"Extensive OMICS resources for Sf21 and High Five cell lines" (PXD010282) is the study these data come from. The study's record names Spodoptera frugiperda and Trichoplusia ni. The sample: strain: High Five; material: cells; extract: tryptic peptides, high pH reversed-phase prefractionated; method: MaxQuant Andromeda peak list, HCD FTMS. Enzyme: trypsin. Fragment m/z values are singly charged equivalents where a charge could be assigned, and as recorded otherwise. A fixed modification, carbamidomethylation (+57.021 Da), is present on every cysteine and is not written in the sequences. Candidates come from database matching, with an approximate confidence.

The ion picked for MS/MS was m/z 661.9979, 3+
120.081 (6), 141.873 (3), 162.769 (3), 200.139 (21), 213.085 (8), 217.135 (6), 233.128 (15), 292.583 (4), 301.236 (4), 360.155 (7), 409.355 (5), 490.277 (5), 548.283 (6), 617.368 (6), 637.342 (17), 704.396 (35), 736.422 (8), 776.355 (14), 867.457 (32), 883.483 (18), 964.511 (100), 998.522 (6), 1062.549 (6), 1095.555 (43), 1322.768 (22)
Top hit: YSGPNSGLPFPYSESLIR (confidence 90%)
Molecular formula: C91H134N22O28
Error: -1.0 ppm
Explained intensity: 48%
Bond coverage: 5 of 17
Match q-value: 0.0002
From protein: Digestive cysteine proteinase 2 (LOC113494464, A0A7E5VJZ2)
Organism: Trichoplusia ni
Measured neutral mass: 1982.972 Da
Marked peaks: 617.368 = y5 | 704.396 = y6 | 867.457 = y7 | 964.511 = y8 | 776.355 = b8 | 120.081 = imm F